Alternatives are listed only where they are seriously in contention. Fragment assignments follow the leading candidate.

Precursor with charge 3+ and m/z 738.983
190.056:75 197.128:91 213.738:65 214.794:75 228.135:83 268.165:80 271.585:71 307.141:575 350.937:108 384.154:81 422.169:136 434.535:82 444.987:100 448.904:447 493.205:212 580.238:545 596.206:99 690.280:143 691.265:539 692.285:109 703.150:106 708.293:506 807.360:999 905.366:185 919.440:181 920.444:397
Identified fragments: 197.128 -> b2-H2O+ | 228.135 -> VQ internal | 268.165 -> b3-H2O+ | 307.141 -> y2+ | 422.169 -> y3+ | 493.205 -> y4+ | 580.238 -> y5+ | 690.280 -> y6-H2O+ | 691.265 -> y6-NH3+ | 708.293 -> y6+ | 807.360 -> y7+ | 905.366 -> b8+ | 920.444 -> y8+
Call: LTATNEC(+57.02)DC(+57.02)TEIVQSADC(+57.02)K, probability 90%
Monoisotopic mass: 2213.9239 Da
Share of listed intensity explained: 74%
Order not shown by the fragments: L1-D8, C9-E11, C18-K19

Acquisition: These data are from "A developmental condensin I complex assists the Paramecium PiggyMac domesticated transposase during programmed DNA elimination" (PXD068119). Material from Paramecium tetraurelia was analysed. The study asks how the Paramecium PiggyMac (Pgm) domesticated transposase and its PgmL partners are targeted during programmed DNA elimination. Proximity labelling proteomes of Pgm and PgmL4a revealed condensin I subunits, and immunoprecipitations of a developmental condensin tested its physical links to the cleavage machinery. The digesting enzyme was trypsin. The spectra were recorded on timsTOF Pro 2.